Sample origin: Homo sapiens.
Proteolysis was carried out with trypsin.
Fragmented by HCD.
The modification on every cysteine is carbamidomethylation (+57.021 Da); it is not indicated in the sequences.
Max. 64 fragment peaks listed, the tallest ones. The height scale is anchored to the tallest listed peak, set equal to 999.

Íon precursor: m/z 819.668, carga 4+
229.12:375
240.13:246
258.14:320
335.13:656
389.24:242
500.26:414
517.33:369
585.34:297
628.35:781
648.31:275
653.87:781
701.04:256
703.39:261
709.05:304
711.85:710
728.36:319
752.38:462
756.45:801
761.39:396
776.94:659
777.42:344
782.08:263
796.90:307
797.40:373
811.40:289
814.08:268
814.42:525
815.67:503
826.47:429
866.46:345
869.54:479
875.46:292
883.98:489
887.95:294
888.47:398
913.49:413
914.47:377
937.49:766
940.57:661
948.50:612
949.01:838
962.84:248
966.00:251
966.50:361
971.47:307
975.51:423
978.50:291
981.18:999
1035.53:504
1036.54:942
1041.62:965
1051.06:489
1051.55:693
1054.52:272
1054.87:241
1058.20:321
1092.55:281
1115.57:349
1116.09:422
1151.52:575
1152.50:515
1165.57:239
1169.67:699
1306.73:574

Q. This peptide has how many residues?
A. 28 amino acid residues.

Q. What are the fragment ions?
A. [(500.26, "y4"), (628.35, "y5 +K"), (756.45, "y6 +K"), (869.54, "y7 +I"), (940.57, "y8 +A"), (1041.62, "y9 +T"), (1169.67, "y10 +Q"), (585.34, "y10 2+"), (1306.73, "y11 +H"), (653.87, "y11 2+"), (703.39, "y12 2+ +V"), (776.94, "y13 2+ +F"), (826.47, "y14 2+ +V"), (883.98, "y15 2+ +D"), (948.50, "y16 2+ +E"), (709.05, "y18 3+ +TK"), (875.46, "y22 3+"), (981.18, "y25 3+ +GFI"), (1035.53, "y26 3+ +Y"), (335.13, "b3 +NGY"), (1151.52, "b10"), (1092.55, "p 3+"), (240.13, "int KE-H2O"), (258.14, "int KE"), (949.01, "y16 2+ iso1")]

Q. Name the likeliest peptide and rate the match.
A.
1) NGYGFINRNDTKEDVFVHQTAIKKNNPR - 0.99

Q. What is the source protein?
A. Y-box-binding protein 1 (YBX1, P67809), residues 70 to 97 (not unique: other genes encoding it, 1).

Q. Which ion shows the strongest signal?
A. m/z 981.18: y25 3+, the last 25 residues (GFINRNDTKEDVFVHQTAIKKNNPR), charge 3+.

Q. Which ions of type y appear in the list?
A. y4, y5, y6, y7, y8, y9, y10, y11, y12, y13, y14, y15, y16, y18, y22, y25 and y26.

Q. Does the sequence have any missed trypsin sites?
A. The missed-cleavage count is 4, with no cut after R8, K12, K23 and K24.